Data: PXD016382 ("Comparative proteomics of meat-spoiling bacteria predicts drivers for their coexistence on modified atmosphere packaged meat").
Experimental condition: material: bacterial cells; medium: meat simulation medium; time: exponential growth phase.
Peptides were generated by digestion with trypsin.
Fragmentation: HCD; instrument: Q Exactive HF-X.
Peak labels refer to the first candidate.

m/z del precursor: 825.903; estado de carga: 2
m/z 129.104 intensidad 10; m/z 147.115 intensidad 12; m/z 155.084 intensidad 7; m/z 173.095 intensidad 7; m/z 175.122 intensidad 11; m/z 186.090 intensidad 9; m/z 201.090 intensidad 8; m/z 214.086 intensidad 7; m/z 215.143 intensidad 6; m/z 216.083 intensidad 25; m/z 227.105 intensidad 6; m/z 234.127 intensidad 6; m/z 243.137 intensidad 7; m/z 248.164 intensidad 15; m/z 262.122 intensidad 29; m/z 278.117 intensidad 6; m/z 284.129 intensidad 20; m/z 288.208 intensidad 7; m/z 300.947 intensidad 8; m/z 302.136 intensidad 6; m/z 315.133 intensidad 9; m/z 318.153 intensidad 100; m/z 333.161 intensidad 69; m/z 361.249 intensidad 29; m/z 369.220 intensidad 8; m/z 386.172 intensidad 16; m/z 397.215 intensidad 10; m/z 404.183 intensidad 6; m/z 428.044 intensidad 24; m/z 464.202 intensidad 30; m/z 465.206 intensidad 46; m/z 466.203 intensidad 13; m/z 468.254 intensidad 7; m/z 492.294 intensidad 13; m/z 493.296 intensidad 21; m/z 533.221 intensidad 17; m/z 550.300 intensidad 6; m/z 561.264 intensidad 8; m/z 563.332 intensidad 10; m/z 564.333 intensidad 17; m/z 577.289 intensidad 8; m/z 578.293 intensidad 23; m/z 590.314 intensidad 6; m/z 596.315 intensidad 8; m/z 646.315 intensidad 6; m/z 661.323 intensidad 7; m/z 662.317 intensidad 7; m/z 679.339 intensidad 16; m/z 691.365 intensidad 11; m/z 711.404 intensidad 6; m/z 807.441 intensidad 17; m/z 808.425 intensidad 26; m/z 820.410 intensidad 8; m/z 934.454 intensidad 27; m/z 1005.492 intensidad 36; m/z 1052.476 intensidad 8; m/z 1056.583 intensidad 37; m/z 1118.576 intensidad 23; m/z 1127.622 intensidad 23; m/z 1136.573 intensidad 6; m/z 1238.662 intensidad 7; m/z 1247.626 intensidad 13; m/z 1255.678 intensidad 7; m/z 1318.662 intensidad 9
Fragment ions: 175.12 [y1 +R]; 288.21 [y2 +I]; 590.31 [y5 +C[Carbamidomethyl]AA]; 691.37 [y6 +T]; 820.41 [y7 +E]; 934.45 [y8 +N]; 1005.49 [y9 +A]; 1118.58 [y10 +L]; 1247.63 [y11 +E]; 1318.66 [y12 +A]; 404.18 [b4]; 646.32 [b6 +EL]; 214.09 [b2-18]; 315.13 [b3-18]; 386.17 [b4-18]; 284.13 [int(TAE-18)]; 302.14 [int(TAE)]
Ranked matches:
#1 [Carbamidomethyl]-SSTAELANETC[Carbamidomethyl]AAIR, probability 70%
#2 something else, probability 30%
Observed mass: 1649.791 Da